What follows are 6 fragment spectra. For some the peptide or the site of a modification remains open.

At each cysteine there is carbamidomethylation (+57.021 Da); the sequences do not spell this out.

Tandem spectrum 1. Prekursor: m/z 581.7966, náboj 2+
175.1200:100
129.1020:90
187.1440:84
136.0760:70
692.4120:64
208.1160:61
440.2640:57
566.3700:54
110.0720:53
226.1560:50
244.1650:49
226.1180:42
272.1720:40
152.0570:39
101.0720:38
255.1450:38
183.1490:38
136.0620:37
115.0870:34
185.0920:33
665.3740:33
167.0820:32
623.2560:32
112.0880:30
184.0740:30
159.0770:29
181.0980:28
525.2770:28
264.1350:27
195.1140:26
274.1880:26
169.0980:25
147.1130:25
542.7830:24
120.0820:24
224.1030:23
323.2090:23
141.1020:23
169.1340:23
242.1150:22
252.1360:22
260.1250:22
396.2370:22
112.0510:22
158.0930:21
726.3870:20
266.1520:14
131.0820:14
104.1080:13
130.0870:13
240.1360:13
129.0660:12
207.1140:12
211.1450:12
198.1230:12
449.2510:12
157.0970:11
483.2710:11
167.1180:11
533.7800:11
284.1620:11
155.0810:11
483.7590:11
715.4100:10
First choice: no peptide assigned
Measured neutral mass: 1161.579 Da

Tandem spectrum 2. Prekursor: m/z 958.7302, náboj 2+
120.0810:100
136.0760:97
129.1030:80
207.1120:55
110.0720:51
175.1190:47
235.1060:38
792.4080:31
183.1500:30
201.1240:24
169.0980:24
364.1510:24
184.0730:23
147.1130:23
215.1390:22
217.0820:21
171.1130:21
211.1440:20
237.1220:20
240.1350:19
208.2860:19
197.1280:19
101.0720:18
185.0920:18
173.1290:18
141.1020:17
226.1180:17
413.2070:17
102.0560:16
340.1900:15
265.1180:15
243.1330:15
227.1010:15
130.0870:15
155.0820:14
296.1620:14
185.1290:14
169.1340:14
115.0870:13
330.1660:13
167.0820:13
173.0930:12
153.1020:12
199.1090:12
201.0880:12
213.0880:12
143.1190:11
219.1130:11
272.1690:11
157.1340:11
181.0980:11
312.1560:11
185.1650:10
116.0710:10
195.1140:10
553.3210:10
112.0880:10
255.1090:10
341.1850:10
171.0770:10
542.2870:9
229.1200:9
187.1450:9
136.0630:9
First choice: no reliable match
Measured neutral mass: 1915.446 Da

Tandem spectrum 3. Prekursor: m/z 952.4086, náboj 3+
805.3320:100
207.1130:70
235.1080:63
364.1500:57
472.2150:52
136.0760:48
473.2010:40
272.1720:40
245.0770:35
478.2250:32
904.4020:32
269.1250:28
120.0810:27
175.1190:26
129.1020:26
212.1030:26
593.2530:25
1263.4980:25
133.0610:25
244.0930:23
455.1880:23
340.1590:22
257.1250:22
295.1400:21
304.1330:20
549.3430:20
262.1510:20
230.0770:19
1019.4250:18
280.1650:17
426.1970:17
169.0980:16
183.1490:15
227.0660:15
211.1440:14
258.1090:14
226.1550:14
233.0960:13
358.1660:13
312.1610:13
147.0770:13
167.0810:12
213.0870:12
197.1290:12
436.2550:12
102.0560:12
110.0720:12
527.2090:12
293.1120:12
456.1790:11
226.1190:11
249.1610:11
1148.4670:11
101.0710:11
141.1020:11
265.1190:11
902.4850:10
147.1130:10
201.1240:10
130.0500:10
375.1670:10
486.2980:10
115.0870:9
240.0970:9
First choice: unknown
Measured neutral mass: 2854.204 Da

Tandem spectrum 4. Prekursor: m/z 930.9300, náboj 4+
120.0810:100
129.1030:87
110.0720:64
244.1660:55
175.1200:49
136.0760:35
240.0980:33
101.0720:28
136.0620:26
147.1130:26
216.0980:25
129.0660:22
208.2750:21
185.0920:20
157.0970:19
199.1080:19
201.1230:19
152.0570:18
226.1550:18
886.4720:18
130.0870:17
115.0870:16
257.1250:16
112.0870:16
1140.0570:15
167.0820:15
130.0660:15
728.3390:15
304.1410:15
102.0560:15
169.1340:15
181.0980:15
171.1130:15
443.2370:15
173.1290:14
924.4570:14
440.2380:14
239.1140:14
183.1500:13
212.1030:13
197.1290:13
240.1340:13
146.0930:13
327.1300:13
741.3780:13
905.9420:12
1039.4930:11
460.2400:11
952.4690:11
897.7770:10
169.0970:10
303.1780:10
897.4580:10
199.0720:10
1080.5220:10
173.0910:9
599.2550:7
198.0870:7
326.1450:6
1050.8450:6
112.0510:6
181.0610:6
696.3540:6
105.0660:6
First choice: unknown
Measured neutral mass: 3719.691 Da

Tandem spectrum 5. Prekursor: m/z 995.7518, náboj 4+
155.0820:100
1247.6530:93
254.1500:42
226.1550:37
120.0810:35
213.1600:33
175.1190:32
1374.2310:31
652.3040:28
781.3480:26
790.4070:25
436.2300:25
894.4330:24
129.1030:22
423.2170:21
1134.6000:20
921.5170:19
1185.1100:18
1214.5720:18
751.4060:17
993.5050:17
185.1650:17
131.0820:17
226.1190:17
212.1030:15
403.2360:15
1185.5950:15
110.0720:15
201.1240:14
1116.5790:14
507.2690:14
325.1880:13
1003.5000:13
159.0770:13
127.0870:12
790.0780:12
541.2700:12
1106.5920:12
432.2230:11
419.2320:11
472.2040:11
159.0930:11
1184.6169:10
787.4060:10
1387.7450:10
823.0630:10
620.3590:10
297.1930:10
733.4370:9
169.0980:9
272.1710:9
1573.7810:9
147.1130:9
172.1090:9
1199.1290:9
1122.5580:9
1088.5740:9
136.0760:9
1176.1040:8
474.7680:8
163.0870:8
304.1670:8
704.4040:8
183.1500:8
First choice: no confident match
Measured neutral mass: 3978.978 Da

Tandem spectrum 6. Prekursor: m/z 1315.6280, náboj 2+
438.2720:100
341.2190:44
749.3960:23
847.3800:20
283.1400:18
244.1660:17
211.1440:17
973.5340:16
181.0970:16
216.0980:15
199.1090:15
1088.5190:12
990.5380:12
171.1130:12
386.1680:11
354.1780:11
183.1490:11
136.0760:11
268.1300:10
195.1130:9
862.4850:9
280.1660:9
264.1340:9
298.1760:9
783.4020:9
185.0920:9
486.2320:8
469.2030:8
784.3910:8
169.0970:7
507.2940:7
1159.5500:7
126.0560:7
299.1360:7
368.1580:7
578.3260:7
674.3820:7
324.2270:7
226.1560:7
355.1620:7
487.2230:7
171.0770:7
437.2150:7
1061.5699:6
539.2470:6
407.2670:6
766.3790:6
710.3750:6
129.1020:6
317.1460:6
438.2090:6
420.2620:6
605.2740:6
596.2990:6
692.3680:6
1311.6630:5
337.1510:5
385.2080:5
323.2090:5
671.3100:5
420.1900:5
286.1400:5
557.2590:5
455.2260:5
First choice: unassigned
Measured neutral mass: 2629.241 Da

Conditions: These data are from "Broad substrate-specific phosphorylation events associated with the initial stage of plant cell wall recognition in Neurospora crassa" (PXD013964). Origin (species): Neurospora crassa. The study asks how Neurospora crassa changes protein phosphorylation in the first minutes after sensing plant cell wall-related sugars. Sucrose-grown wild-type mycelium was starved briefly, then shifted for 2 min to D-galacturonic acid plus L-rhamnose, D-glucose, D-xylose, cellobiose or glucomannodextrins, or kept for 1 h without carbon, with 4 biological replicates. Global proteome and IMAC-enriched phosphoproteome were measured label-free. Proteins were digested with trypsin. Data were collected on Q Exactive.